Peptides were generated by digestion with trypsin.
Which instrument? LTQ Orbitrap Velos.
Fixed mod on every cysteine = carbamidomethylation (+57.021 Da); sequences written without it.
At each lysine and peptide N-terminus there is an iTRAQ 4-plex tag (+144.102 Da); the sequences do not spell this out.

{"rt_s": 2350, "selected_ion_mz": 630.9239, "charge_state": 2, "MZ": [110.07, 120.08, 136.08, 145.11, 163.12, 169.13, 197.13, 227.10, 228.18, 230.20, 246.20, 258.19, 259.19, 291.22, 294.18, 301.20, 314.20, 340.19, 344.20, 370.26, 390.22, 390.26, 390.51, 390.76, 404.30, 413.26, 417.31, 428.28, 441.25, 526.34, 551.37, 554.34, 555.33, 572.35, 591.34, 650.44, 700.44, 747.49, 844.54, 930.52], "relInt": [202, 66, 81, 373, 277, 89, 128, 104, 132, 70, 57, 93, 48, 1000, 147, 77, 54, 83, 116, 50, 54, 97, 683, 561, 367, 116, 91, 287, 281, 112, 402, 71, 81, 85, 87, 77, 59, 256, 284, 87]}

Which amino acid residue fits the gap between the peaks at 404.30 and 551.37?
The gap equals 147.07 and corresponds to phenylalanine (F), which has a residue mass of 147.07.

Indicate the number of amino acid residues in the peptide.
The peptide is 7 residues long.

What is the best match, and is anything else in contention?
  KPPVFLK | 0.99

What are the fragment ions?
y1 at 291.22; y3 at 551.37; whole tag at 145.11; y2 at 404.30; y6 at 844.54; int(PPVF) at 441.25; y5 at 747.49; int(PPV) at 294.18; int(PVF) at 344.20; b1 at 417.31; y4 at 650.44; int(PPVFL) at 554.34; immonium F at 120.08